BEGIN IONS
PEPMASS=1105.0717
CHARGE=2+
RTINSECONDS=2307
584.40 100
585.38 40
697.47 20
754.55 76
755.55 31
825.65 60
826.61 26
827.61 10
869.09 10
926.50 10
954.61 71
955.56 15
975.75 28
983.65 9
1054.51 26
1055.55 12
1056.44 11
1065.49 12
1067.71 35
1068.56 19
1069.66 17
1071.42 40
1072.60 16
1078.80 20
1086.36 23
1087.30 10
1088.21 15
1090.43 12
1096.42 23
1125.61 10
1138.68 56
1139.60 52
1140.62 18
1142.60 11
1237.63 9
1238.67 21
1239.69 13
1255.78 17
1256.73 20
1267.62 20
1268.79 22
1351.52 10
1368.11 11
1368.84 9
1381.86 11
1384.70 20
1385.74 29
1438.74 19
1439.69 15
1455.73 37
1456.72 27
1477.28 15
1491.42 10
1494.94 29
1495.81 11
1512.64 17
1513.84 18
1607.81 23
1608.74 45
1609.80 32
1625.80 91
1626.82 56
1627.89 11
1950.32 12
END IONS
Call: DELNNENLEALEAGLPNLLK (almost certain, 99%)
PTMs: none
Bond coverage: 9 of 19
Measured neutral mass: 2208.129 Da
Stretches of unproven order: D1-L3, N4-E6, N7-E9, P16-K20
Peak assignments: y5 (584.40); b15 (1625.80); y7 (754.55); y9 (954.61); y8 (825.65); b15 M+1 (1626.82); y11 (1138.68); b15-NH3 (1608.74); y5 M+1 (585.38); b9 (1071.42); b13 (1455.73); y10 (1067.71); b15-NH3 M+1 (1609.80); y7 M+1 (755.55); y14 (1494.94); b13 M+1 (1456.72); b9-NH3 (1054.51); y8 M+1 (826.61); b15-H2O (1607.81); parent-H2O++ (1096.42); b11-NH3 (1238.67); y6 (697.47); b12 (1384.70); b13-NH3 (1438.74); y10 M+1 (1068.56); b14 M+1 (1513.84); b14 (1512.64); b9 M+1 (1072.60); y9 M+1 (955.56); b13-NH3 M+1 (1439.69); b11-NH3 M+1 (1239.69); b9-NH3 M+1 (1055.55); y14 M+1 (1495.81); b10 (1142.60); b10-NH3 (1125.61); y17++ (926.50); b11-H2O (1237.63)

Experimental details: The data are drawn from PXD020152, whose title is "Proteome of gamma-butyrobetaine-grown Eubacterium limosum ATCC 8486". Taxon: Eubacterium limosum. The sample: strain: ATCC 8486; genome: CP019962.1; material: cells; treatment: gamma-butyrobetaine as growth substrate; dose: 50 mM; medium: defined anaerobic low salt medium. Digest: trypsin. Measurements were performed with Orbitrap Fusion as the instrument. The fragment scans are low resolution (about ±0.5 m/z).